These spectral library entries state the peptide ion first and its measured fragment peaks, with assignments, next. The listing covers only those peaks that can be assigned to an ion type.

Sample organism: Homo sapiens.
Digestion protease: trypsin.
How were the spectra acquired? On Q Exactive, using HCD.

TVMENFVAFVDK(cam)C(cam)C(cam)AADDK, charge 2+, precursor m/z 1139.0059
<pre>
104.054   328 = imm M,
120.081   367 = imm F,
129.103   356 = y1-18,
130.087   138 = y1-17,
147.113   272 = y1,
173.129   1000 = a2,
201.124   863 = b2,
219.150   56 = int. FV-28,
226.082   59 = int. EN-18,
231.117   56 = int. VM,
233.096   193 = int. ME-28,
234.124   175 = int. NF-28,
244.093   214 = int. EN,
247.145   142 = int. FV,
261.091   529 = int. ME,
262.118   123 = int. NF,
262.141   322 = y2,
318.182   109 = int. FVA,
332.165   144 = b3,
361.189   177 = int. NFV,
373.152   66 = int. ENF-18,
375.133   459 = int. MEN,
377.168   120 = y3,
391.163   156 = int. ENF,
392.106   143 = int. C(cam)C(cam)A,
448.205   169 = y4,
474.205   55 = int. VMEN,
522.202   144 = int. MENF,
557.239   61 = b5-18,
558.228   127 = b5-17,
679.279   138 = y6,
704.305   113 = b6-18,
722.318   145 = b6,
839.307   161 = y7,
1024.416   154 = y8,
1238.520   130 = y10,
1385.585   69 = y11,
1456.613   177 = y12,
1555.681   61 = y13
</pre>
P(correct): 90%